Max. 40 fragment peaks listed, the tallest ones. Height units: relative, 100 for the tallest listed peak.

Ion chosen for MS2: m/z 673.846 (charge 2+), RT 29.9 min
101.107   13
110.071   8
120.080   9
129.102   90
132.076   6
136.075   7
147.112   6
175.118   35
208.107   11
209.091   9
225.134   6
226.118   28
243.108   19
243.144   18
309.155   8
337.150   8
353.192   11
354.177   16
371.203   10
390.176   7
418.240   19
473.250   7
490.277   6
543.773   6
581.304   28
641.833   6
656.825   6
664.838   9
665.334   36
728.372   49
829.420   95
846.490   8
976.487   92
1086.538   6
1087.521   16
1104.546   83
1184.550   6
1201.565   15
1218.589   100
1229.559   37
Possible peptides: {"KNQFTFYSGVR": "99%"}
PTMs: none
Monoisotopic mass: 1345.6779 Da
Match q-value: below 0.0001
Residues the ladder does not order: S8-V10
Interpreted peaks:
* 1218.59 = y10
* 829.42 = y7
* 976.49 = y8
* 1104.55 = y9
* 728.37 = y6
* 665.33 = precursor-NH3^2
* 175.12 = y1
* 581.30 = y5
* 226.12 = b2-NH3
* 418.24 = y4
* 243.11 = internal NQ
* 243.14 = b2
* 1087.52 = y9-NH3
* 354.18 = b3-NH3
* 1201.57 = y10-NH3
* 101.11 = a1
* 353.19 = b3-H2O
* 371.20 = b3
* 664.84 = precursor-H2O^2
* 120.08 = immonium F
* 136.08 = immonium Y
* 390.18 = internal NQF
* 543.77 = y9-H2O^2
* 225.13 = b2-H2O
* 1086.54 = y9-H2O

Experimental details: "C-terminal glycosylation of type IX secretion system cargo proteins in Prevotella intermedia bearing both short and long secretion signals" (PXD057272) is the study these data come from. The sample analysed here came from Prevotella intermedia ATCC 25611 = DSM 20706. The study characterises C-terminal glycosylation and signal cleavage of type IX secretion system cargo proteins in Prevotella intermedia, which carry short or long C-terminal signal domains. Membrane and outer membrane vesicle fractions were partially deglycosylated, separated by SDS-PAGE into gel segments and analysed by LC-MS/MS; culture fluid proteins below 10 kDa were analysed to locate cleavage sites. The sample: strain: ATCC 25611; medium: brain-heart infusion and tryptic soy broth with hemin, vitamin K and cysteine; time: 24 h growth. Protein digestion was performed with trypsin. Spectrometer: Orbitrap Fusion Lumos.